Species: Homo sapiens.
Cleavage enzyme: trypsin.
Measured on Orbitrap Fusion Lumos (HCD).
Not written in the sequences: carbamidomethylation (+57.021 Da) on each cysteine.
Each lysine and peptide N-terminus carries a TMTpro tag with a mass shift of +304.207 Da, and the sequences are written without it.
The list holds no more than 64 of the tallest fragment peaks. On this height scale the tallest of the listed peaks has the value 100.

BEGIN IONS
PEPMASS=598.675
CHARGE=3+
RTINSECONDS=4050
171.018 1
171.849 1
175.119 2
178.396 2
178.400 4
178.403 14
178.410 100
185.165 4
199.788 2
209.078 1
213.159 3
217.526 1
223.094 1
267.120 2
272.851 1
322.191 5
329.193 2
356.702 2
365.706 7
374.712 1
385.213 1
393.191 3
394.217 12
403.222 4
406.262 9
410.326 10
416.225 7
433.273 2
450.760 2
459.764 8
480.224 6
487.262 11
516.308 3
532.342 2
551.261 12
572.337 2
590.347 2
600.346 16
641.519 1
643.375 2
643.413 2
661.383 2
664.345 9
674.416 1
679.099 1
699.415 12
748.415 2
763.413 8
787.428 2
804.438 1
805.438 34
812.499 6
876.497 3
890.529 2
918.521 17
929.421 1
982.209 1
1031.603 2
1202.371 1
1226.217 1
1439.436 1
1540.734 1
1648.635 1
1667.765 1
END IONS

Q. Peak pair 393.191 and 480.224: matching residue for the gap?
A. The spacing comes out at 87.033. That corresponds to serine (S), residue mass 87.032.

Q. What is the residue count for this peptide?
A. Residue count: 15.

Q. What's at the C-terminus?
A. The residue is arginine (R).

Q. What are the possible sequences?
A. TPSASGLLVLASAM[+15.9949]R
ID confidence: very strong, 99%

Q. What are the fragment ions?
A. y(1) (175.119); y(3)-CH4SO (329.193); y(3) (393.191); b(1) (406.262); y(4)-CH4SO (416.225); y(4) (480.224); y(5)-CH4SO (487.262); y(5) (551.261); b(3)-H2O (572.337); b(3) (590.347); y(6)-CH4SO (600.346); b(4)-H2O (643.375); b(4) (661.383); y(6) (664.345); y(7)-CH4SO (699.415); b(5) (748.415); y(7) (763.413); b(6)-H2O (787.428); b(6) (805.438); y(8)-CH4SO (812.499); y(8) (876.497); a(7) (890.529); b(7) (918.521); b(8) (1031.603)